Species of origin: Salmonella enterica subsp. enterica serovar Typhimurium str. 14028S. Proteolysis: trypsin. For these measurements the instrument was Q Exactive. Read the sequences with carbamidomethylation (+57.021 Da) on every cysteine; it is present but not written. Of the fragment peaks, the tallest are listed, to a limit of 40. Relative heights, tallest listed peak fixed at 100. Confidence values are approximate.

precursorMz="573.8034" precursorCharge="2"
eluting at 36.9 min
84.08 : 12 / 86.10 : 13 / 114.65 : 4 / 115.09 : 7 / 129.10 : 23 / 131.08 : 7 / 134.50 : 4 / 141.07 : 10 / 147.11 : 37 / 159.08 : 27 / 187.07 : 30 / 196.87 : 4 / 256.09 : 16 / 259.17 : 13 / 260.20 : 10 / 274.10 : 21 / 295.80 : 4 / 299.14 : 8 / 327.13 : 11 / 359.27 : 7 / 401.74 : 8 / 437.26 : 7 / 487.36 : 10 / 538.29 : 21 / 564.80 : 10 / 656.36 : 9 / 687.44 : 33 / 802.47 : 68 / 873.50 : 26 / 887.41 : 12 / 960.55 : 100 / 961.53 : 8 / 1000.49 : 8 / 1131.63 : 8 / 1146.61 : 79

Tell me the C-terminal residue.
It is lysine (K).

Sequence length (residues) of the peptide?
The peptide has 11 residues.

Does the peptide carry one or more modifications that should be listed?
Modifications to report: none.

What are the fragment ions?
147.11 y1
260.20 y2
359.27 y3
487.36 y4
687.44 y6
802.47 y7
401.74 y7^2
873.50 y8
437.26 y8^2
538.29 y10^2
187.07 b2
274.10 b3
887.41 b9
1000.49 b10
129.10 y1-H2O
256.09 b3-H2O
327.13 b4-H2O
159.08 a2
564.80 precursor-H2O^2
84.08 immonium K-NH3
86.10 immonium L/I

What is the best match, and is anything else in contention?
ADSADAEKVIK [high]

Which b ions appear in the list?
b2, b3, b9 and b10.

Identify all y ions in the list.
y1, y2, y3, y4, y6, y7, y8 and y10.

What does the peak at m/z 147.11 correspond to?
m/z 147.11 is y1: the last residue (K), charge 1+.

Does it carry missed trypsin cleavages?
The count is 1, after K8.